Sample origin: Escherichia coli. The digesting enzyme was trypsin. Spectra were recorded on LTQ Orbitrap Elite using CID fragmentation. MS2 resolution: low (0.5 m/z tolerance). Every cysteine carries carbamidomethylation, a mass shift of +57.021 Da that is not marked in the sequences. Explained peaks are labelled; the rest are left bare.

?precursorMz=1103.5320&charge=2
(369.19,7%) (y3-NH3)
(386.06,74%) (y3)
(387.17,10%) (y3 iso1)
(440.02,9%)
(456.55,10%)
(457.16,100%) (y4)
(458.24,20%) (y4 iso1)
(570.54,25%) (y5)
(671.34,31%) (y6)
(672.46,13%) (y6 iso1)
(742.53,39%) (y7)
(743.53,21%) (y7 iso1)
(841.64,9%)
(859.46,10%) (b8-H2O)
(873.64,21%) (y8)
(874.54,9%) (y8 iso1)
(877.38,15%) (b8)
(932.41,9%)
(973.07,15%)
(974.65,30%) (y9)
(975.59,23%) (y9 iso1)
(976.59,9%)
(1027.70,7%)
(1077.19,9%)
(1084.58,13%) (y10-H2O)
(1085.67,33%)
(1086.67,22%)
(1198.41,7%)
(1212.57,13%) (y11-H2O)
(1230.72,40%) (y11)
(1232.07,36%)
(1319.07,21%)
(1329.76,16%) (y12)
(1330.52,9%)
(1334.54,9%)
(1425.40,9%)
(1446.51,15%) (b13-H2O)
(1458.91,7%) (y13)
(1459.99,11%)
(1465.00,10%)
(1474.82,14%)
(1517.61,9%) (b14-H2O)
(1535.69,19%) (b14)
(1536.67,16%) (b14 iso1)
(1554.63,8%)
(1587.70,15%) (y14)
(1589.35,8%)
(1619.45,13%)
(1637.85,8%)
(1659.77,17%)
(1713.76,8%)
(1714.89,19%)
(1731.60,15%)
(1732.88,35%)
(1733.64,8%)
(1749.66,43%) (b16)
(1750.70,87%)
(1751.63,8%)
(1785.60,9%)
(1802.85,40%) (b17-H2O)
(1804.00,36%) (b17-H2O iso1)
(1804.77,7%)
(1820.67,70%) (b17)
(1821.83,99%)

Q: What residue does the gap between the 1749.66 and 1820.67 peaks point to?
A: The match is alanine (A): gap 71.01, residue mass 71.04.

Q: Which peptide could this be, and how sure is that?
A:
- MDTSLAEEVQQTMATLAPNR [99%]

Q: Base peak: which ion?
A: The m/z 457.16 peak is y4, meaning the last 4 residues (APNR), charge 1+.

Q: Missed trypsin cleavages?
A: No, none.

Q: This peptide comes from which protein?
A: Isochorismate synthase EntC (entC, P0AEJ3), residues 1 to 20.